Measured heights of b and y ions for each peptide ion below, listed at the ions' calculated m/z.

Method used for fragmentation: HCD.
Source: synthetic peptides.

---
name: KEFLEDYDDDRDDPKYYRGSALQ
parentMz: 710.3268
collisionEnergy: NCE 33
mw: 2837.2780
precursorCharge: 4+
masses: [147.076, 258.145, 260.160, 405.213, 475.251, 518.297, 543.291, 561.941, 591.817, 631.352, 647.340, 762.367, 771.323, 784.894, 794.416, 807.693, 828.837, 836.703, 842.408, 860.382, 861.054, 877.363, 898.077, 899.921, 925.430, 957.479, 1038.967, 1040.457, 1085.574, 1096.480, 1155.484, 1161.001, 1182.627, 1217.543]
heights: [777, 121, 107, 106, 6, 78, 83, 7, 754, 29, 59, 95, 35, 9, 119, 8, 999, 9, 21, 98, 106, 13, 136, 15, 21, 333, 13, 28, 40, 15, 39, 26, 17, 17]
annotation: ["y1", "b2", "y2", "b3", "y5", "b4", "y9^2", "y14^3", "y10^2", "y6", "b5", "b6", "b12^2", "y13^2", "y7", "b19^3", "b13^2", "b20^3", "y14^2", "b21^3", "y21^3", "b14^2", "b22^3", "y15^2", "b7", "y8", "y17^2", "b8", "y9", "y18^2", "b9", "y19^2", "y10", "y20^2"]

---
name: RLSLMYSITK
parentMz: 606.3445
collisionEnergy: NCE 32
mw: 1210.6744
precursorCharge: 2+
masses: [147.113, 248.160, 361.245, 382.710, 426.226, 448.277, 470.309, 533.292, 601.349, 611.340, 742.380, 764.412, 851.444, 942.496, 964.528, 1065.576]
heights: [513, 999, 102, 23, 157, 125, 91, 210, 421, 59, 24, 389, 963, 33, 831, 429]
annotation: ["y1", "y2", "y3", "b6^2", "b7^2", "y4", "b4", "b9^2", "b5", "y5", "y6", "b6", "b7", "y8", "b8", "b9"]

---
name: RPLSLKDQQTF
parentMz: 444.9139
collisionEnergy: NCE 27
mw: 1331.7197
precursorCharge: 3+
masses: [166.086, 254.161, 267.134, 367.245, 405.745, 454.277, 469.775, 533.804, 567.361, 584.328, 695.456, 810.483]
heights: [999, 131, 370, 119, 30, 189, 149, 148, 248, 90, 54, 36]
annotation: ["y1", "b2", "y2", "b3", "b7^2", "b4", "b8^2", "b9^2", "b5", "b10^2", "b6", "b7"]

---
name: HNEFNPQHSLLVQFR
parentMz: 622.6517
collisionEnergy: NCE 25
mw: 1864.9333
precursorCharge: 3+
masses: [175.119, 252.109, 370.162, 381.152, 450.246, 500.290, 502.720, 546.236, 549.314, 602.778, 612.846, 642.263, 659.320, 662.398, 669.867, 708.855, 743.402, 772.884, 775.482, 807.923, 862.515, 864.944, 867.374, 999.573, 1224.685]
heights: [58, 201, 81, 49, 72, 541, 572, 463, 333, 281, 433, 643, 299, 402, 56, 141, 170, 75, 471, 400, 999, 833, 480, 529, 59]
annotation: ["y1", "b2", "b6^2", "b3", "y3", "y8^2", "b8^2", "b9^2", "y4", "b10^2", "y10^2", "b5", "b11^2", "y5", "y11^2", "b12^2", "y12^2", "b13^2", "y6", "y13^2", "y7", "y14^2", "b7", "y8", "y10"]

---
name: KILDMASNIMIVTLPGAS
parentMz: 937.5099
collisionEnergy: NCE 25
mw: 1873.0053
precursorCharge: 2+
masses: [106.050, 331.161, 444.245, 545.293, 559.291, 601.338, 615.833, 644.361, 665.367, 672.375, 715.891, 986.534, 1117.574, 1230.658, 1329.727, 1543.859]
heights: [11, 999, 92, 44, 32, 17, 62, 40, 28, 27, 68, 54, 46, 51, 55, 59]
annotation: ["y1", "y4", "y5", "y6", "b10^2", "b5", "b11^2", "y7", "b12^2", "b6", "b13^2", "b9", "b10", "b11", "b12", "b14"]

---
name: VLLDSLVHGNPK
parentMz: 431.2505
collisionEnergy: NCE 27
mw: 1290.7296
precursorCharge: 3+
masses: [147.113, 213.160, 244.166, 358.208, 415.230, 426.240, 483.754, 540.296, 552.289, 596.838, 651.357, 851.473, 966.500]
heights: [298, 379, 382, 83, 216, 251, 398, 999, 285, 350, 222, 89, 221]
annotation: ["y1", "b2", "y2", "y3", "y4", "y8^2", "y9^2", "y10^2", "y5", "y11^2", "y6", "y8", "y9"]